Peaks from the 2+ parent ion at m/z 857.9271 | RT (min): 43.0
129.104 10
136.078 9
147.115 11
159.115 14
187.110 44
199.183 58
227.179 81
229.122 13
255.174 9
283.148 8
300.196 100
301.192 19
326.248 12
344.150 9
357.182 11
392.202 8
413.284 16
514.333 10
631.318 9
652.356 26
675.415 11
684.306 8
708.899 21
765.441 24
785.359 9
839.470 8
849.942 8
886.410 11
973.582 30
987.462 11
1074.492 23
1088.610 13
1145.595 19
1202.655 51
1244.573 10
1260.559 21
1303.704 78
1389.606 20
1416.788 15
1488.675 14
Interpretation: ILVEDASTTTYENMK (prob. 99%)
Monoisotopic mass: 1713.8131 Da | Matched intensity: 36% | Observed mass: 1713.840 Da | Residues the ladder does not order: D5-A6, Y11-E12, N13-M14
Peaks accounted for:
147.115: y1
392.202: y3
684.306: y5
785.359: y6
886.410: y7
987.462: y8
1074.492: y9
1260.559: y11
1389.606: y12
1488.675: y13
227.179: b2
326.248: b3
129.104: y1-18
199.183: a2
344.150: VED internal
136.078: imm Y

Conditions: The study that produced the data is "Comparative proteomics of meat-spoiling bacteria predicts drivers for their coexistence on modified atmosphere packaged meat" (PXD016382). Sample details: material: bacterial cells; medium: meat simulation medium; time: exponential growth phase. Proteolytic enzyme: trypsin. MS2 spectra: HCD, acquired on Q Exactive HF-X.